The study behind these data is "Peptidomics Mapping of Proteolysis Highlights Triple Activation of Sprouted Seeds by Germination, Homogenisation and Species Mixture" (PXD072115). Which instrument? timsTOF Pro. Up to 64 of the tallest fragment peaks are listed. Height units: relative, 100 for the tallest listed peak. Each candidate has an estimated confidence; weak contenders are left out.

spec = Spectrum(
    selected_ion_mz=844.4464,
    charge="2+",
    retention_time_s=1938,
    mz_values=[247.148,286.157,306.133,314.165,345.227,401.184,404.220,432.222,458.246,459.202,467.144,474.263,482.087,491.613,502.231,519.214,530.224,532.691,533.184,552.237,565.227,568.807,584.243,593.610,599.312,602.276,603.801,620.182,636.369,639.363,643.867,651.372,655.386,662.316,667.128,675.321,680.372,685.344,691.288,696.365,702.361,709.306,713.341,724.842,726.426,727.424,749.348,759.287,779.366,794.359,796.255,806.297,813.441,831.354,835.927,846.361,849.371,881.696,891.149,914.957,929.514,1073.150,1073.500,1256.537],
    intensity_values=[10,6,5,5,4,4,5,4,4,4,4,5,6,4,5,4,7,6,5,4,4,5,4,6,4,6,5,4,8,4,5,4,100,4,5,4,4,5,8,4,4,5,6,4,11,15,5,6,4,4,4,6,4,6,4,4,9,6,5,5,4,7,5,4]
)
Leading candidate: NAVFGDSSALAPGGVRIG - fairly high
Mods: none | Formula: C73H118N22O24 | Theoretical neutral mass: 1686.8689 Da | Mass error: +5.5 ppm | Peptide ends: one end was not made by the enzyme
What each peak is: y7 (655.39) | y8 (726.43) | b9 (849.37) | b9-H2O (831.35) | y3 (345.23) | prec-NH3^2 (835.93) | b4 (432.22) | y15^2 (702.36)